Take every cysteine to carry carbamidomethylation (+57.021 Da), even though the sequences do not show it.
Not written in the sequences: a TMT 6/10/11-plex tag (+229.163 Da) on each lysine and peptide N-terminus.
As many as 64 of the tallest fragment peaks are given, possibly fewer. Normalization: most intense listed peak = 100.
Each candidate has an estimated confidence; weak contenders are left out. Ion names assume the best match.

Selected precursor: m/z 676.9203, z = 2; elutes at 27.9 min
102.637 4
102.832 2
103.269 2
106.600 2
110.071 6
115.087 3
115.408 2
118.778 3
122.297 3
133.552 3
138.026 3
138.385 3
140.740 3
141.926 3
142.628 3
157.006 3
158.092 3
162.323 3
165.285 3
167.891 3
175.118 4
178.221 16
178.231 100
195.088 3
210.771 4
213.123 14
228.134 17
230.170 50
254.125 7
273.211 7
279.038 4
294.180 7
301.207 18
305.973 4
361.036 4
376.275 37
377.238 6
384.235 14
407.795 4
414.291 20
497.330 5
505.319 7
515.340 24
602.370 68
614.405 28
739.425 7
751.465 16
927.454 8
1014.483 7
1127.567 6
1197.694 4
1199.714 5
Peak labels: [(376.275, "y1 +K"), (505.319, "y2 +E"), (602.370, "y3 +P"), (739.425, "y4 +H"), (301.207, "b1 +A"), (414.291, "b2 +I"), (515.340, "b3 +T"), (614.405, "b4 +V"), (751.465, "b5 +H"), (497.330, "b3-H2O"), (273.211, "a1"), (110.071, "imm H"), (230.170, "tag ion")]
Potential peptides:
1. AITVHPEK | very high
Mods: only the fixed ones
Precursor mass error: +2.3 ppm
Intensity explained: 50%
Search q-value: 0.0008
Protein: Prolow-density lipoprotein receptor-related protein 1 (Lrp1, G3V928)
Location: 2013-2020
Taxon: Rattus norvegicus
Precursor neutral mass: 1351.826 Da

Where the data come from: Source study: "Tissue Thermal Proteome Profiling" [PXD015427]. The biological source of the sample is Rattus norvegicus. Proteolysis: trypsin. Mass spectrometer Q Exactive, fragmentation HCD.